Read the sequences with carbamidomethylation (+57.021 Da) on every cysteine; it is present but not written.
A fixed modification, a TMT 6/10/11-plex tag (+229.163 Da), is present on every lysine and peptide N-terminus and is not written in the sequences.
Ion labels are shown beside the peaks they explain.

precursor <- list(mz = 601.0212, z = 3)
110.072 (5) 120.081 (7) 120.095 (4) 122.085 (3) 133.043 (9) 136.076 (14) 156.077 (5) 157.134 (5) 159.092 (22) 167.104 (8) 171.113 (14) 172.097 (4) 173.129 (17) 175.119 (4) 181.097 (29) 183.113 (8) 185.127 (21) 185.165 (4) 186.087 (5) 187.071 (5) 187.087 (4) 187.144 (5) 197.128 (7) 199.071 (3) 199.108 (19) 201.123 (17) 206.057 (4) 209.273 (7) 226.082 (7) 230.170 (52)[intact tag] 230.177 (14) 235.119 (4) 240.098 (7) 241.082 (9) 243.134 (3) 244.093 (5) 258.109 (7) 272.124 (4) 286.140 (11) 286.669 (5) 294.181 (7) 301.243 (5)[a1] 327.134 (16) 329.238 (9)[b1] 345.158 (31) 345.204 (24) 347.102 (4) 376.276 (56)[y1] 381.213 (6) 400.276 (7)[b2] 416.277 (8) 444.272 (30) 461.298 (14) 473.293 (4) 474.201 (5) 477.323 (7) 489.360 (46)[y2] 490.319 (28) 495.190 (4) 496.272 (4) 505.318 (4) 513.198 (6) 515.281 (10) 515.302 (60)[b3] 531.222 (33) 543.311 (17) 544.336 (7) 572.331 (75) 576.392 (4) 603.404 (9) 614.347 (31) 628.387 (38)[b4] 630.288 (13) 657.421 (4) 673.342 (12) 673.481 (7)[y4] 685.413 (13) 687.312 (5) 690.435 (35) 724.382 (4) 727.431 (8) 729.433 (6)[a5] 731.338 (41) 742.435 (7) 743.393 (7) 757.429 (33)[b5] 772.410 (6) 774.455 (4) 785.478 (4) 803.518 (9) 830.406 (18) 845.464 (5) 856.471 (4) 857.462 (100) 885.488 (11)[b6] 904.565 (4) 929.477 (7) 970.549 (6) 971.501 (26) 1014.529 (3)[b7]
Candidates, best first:
#1 VADLEQENALLK 0.99
PTMs: only the fixed ones
Calculated monoisotopic mass: 1800.0399 Da
Error: +1.1 ppm
Matched intensity: 24%
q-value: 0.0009
Observed mass: 1800.042 Da
Residues the ladder does not order: A9-L10

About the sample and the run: Sampled organism(s): Homo sapiens. Sample details: run type: fraction series; material: cells; fraction: 3. Proteolysis: trypsin. MS2 spectra: HCD, acquired on Q Exactive HF.